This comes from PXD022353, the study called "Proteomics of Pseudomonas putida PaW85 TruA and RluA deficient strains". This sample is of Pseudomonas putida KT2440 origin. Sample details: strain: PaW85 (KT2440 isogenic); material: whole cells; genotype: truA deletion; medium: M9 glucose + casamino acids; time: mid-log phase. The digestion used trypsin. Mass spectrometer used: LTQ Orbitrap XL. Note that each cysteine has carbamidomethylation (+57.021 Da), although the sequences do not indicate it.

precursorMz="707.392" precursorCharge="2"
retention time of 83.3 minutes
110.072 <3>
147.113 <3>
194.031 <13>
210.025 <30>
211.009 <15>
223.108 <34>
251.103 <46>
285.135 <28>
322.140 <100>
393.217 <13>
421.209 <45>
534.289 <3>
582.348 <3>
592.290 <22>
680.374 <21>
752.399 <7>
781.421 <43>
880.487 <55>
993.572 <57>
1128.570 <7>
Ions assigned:
147.113  y1
680.374  y6
781.421  y7
880.487  y8
993.572  y9
582.348  y11(2+)
251.103  b2
322.140  b3
421.209  b4
534.289  b5
223.108  a2
393.217  a4
Rank 1: SYAVIVTGGKQYK
Confidence: firm, 99%
Chemical formula: C65H104N16O19
Theoretical neutral mass: 1412.7664 Da
Share of listed intensity explained: 77%
Source protein: Large ribosomal subunit protein bL21 (rplU, Q88Q10)
Location: 2-14
Measured neutral mass: 1412.769 Da
Residues whose order the peaks leave open: S1-Y2, G8-Y12